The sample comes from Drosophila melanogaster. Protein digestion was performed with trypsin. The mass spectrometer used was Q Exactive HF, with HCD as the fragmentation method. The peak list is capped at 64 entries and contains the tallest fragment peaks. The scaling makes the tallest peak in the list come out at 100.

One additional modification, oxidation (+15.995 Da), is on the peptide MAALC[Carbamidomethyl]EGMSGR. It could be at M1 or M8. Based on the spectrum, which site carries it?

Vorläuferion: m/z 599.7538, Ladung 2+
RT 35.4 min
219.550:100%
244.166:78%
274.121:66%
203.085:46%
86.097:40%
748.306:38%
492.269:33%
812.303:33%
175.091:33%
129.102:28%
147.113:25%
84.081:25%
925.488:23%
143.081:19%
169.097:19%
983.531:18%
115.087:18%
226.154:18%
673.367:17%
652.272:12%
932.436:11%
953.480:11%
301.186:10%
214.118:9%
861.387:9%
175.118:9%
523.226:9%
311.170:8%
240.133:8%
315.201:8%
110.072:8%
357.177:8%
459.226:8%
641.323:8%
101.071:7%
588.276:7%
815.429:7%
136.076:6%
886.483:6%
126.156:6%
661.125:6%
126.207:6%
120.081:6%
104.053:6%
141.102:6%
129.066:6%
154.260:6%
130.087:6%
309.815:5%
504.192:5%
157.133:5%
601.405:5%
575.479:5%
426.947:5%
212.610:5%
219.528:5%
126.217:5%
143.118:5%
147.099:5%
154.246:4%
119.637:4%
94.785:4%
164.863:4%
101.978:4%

The modified site is M8, giving MAALC[Carbamidomethyl]EGM[Oxidation]SGR. The signal assigned to b2 at 203.085, b3 at 274.121 and y7 at 812.303 is compatible with M8 and not with M1.

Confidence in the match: 99%
Interpreted peaks:
| m/z | ion |
|---|---|
| 175.118 | y1 |
| 523.226 | y5 |
| 652.272 | y6 |
| 812.303 | y7 |
| 203.085 | b2 |
| 274.121 | b3 |
| 588.276 | y6-CH4SO |
| 748.306 | y7-CH4SO |
| 861.387 | y8-CH4SO |
| 175.091 | a2 |
| 86.097 | L/I immonium |
| 104.053 | M immonium |